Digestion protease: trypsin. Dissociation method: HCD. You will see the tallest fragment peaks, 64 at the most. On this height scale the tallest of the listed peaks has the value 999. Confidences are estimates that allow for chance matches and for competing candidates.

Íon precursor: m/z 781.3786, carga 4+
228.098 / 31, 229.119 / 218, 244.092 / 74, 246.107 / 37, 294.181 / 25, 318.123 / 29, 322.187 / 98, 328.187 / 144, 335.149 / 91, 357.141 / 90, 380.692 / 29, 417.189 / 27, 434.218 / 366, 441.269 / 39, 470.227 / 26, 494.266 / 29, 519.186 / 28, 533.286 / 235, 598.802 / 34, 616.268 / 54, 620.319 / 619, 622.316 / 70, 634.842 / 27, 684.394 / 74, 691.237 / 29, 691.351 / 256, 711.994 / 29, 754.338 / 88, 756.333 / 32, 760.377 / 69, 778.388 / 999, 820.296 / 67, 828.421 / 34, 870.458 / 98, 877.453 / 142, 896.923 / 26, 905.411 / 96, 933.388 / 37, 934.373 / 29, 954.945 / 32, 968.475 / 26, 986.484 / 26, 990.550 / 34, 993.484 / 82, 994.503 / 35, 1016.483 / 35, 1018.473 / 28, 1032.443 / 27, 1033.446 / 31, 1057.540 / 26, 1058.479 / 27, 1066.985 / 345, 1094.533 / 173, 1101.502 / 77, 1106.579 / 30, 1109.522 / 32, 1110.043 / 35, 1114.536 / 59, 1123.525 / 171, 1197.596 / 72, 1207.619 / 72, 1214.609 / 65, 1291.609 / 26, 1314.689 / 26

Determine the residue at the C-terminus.
Arginine, symbol R.

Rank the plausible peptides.
- VEVLKN(deam)GEWGTVC(cam)DDKWDLVSASVVC(cam)R | high

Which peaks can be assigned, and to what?
y7	778.388
y5	620.319
y3	434.218
b18^2	1066.985
y6	691.351
y4	533.286
b2	229.119
b19^2	1123.525
b3	328.187
y8	877.453
b8	870.458
y15^2	905.411
y2	335.149
b6	684.394
y7-H2O	760.377
b11	1214.609
b4	441.269
internal SAS	246.107
b11-H2O^2	598.802
y9	990.550
y16^2	954.945
internal SAS-H2O	228.098
y7-H2O^2	380.692
y2-NH3	318.123
internal C(cam)DDK	519.186
b18-NH3^2	1058.479
y3-NH3	417.189

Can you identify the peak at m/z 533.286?
The peak at m/z 533.286 is assigned to y4, which represents the last 4 residues (VVCR), charge 1+.